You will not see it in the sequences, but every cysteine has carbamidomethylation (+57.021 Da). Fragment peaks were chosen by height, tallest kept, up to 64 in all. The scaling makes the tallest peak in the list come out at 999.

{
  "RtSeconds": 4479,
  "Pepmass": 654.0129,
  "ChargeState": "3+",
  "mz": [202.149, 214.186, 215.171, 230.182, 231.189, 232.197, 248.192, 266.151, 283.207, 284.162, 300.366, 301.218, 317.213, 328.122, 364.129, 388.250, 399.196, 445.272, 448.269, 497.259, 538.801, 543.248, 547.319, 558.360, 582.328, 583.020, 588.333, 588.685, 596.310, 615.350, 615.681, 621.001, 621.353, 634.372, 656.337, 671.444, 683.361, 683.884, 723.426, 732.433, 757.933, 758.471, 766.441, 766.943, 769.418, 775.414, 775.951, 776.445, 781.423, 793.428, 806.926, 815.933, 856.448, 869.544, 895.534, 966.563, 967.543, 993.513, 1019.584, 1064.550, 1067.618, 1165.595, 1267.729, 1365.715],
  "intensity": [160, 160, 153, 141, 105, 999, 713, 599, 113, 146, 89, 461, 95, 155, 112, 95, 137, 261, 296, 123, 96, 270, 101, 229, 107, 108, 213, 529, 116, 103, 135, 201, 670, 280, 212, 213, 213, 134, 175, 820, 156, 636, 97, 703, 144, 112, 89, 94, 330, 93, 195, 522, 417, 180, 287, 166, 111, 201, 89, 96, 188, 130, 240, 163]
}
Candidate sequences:
#1 VK(+4.03)S(+79.97)PVSLTAHSLIGAS(+79.97)PK(+4.03) [99%]
Elemental formula: C80H132[2H]8N22O30P2
Bond coverage: 11 of 17
Protein: Retinoblastoma-like protein 1 (RBL1, P28749)
Organism: Homo sapiens
Neutral mass: 1959.017 Da
Residues the ladder does not order: V1-K2, P4-V5, S6-L7, G14-S16, P17-K18
Fragment assignments: 232.20: b2; 732.43: y15-H3PO4++; 248.19: y2; 621.35: prec-H3PO4+++; 758.47: y8-H3PO4; 266.15: internal PVS-H2O; 815.93: y16-H3PO4++; 301.22: b3-H3PO4; 856.45: y8; 781.42: y15++; 448.27: y9-H3PO4++; 895.53: y9-H3PO4; 634.37: y13-H3PO4++; 543.25: y5; 445.27: y5-H3PO4; 1267.73: y13-H3PO4; 558.36: y6-H3PO4; 683.36: y13++; 671.44: y7-H3PO4; 656.34: y6; 993.51: y9; 1067.62: y11-H3PO4; 869.54: b9-H3PO4; 966.56: y10-H3PO4; 1365.72: y13; 214.19: b2-H2O; 215.17: b2-NH3; 284.16: internal PVS; 769.42: y7; 230.18: y2-H2O; 399.20: b3; 1165.60: y11; 497.26: y9++; 596.31: b11++; 364.13: internal S(+79.97)PV; 547.32: b11-H3PO4++; 1064.55: y10; 388.25: y4-H3PO4; 317.21: y3-H3PO4

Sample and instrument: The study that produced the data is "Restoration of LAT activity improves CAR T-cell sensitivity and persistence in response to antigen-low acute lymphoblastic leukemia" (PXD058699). Taxon: Homo sapiens. Recorded for this sample: strain: Jurkat (CD22BBz CAR clone) co-incubated with NALM6; material: cells; time: 15 min co-incubation; extract: phosphopeptides (TiO2 and Fe-NTA enrichment); fraction: high pH fraction 11. Protease used: trypsin. The spectra come from Q Exactive HF-X, and fragmentation was by HCD.